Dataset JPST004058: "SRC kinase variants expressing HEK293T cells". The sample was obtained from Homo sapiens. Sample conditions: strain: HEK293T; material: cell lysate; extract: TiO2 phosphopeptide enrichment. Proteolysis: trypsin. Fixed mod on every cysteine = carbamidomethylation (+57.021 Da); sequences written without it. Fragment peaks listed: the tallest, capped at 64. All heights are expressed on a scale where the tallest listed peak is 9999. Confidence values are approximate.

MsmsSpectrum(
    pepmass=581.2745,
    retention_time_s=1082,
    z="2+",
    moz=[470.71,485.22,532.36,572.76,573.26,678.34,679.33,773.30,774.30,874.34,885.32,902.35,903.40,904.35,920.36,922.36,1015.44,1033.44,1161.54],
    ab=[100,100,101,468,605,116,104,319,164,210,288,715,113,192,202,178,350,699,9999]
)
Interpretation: KLY(+79.97)CQELK
Certainty: near certain
Mods: phosphorylation on Y3
Chemical formula: C48H81N12O17PS
Calculated monoisotopic mass: 1160.5301 Da
Precursor mass error: +3.7 ppm
Bonds covered: 6 of 7
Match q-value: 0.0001
Species: Homo sapiens
Annotated peaks: [(485.22, "b3"), (572.76, "p-NH3 2+"), (573.26, "p-NH3 2+ isotope"), (773.30, "b5"), (885.32, "b6-NH3"), (902.35, "b6"), (920.36, "y6"), (1015.44, "b7"), (1033.44, "y7"), (1161.54, "p")]